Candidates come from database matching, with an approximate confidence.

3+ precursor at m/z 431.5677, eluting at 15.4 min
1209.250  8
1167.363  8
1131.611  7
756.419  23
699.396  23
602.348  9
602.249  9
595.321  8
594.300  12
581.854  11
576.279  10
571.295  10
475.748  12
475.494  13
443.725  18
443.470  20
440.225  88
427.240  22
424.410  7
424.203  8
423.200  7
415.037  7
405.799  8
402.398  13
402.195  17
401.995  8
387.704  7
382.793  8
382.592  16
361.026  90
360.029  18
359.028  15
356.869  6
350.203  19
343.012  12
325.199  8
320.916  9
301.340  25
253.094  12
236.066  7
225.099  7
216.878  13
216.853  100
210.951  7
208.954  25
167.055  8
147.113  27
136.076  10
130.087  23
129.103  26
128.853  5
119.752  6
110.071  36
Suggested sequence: RPADPGPARPMK (0.99)
Modifications: none
Molecular formula: C55H93N19O15S
Calculated mass: 1291.6819 Da
Cleavages seen: 6 of 11
Protein match: Prolyl 3-hydroxylase OGFOD1 (Ogfod1, Q3U0K8)
Protein positions: 5-16
Species: Mus musculus
Observed mass: 1291.681 Da
Stretches of unproven order: R1-A3, A8-M11
Peak assignments:
129.103,y1-H2O
130.087,y1-NH3
147.113,y1
325.199,b3
350.203,y6++
423.200,b4-NH3
427.240,y8++
440.225,b4
475.748,y9-H2O++
594.300,b6
602.348,y5
699.396,y6
756.419,y7

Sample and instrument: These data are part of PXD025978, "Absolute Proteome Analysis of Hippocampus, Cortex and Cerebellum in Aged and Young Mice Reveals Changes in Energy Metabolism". Organism: Mus musculus. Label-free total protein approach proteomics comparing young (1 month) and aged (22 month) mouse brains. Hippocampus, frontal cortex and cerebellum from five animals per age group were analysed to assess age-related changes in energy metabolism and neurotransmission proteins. The sample: strain: C57BL/10J; extract: SDS lysate, MED FASP LysC and trypsin digest. Protease: trypsin. MS instrument: Q Exactive HF | fragmentation: HCD.